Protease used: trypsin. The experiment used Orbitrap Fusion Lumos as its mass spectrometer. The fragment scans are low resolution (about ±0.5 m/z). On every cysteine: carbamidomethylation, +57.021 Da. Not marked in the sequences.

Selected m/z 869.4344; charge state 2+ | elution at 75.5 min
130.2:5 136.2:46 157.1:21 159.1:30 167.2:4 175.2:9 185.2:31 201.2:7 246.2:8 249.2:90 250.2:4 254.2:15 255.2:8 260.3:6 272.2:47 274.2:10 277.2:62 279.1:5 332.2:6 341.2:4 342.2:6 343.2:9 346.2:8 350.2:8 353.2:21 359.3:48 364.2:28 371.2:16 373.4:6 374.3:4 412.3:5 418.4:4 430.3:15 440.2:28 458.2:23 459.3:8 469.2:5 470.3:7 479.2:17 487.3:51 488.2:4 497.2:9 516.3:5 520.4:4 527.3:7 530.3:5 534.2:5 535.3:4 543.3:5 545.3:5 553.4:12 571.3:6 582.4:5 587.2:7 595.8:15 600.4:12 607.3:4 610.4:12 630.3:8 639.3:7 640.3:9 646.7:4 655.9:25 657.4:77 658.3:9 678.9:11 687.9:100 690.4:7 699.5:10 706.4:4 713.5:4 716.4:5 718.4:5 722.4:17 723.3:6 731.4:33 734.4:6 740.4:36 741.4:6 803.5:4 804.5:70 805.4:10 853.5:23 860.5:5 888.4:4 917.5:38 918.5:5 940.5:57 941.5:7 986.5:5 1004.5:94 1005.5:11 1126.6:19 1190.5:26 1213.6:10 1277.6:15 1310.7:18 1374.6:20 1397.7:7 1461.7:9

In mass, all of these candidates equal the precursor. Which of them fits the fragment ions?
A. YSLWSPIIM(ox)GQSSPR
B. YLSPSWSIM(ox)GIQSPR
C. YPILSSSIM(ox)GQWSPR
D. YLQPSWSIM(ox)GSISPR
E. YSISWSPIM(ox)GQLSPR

B, peptide YLSPSWSIM(ox)GIQSPR.

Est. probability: 0.99
Peak assignments: y_1-H2O 157.1 | imm(W) 159.1 | y_1 175.2 | a_2 249.2 | y_2-H2O 254.2 | y_2 272.2 | b_2 277.2 | y_3-H2O 341.2 | y_3-NH3 342.2 | b_3-H2O 346.2 | y_3 359.3 | b_3 364.2 | y_4-H2O 469.2 | y_4 487.3 | y_4 13C 488.2 | b_5-H2O 530.3 | y_5-H2O 582.4 | y_10++ 595.8 | y_5 600.4 | y_11-H2O++ 630.3 | y_6-NH3 640.3 | y_6 657.4 | y_6 13C 658.3 | y_12-H2O++ 678.9 | y_12++ 687.9 | a_6 706.4 | b_6-H2O 716.4 | y_13-H2O++ 722.4 | y_13++ 731.4 | b_6 734.4 | b_7-H2O 803.5 | y_7 804.5 | y_7 13C 805.4 | prec-H2O++ 860.5 | y_8 917.5 | y_8 13C 918.5 | y_9-H2O 986.5 | y_9 1004.5 | y_9 13C 1005.5 | y_10 1190.5 | y_11 1277.6 | y_12 1374.6 | y_13 1461.7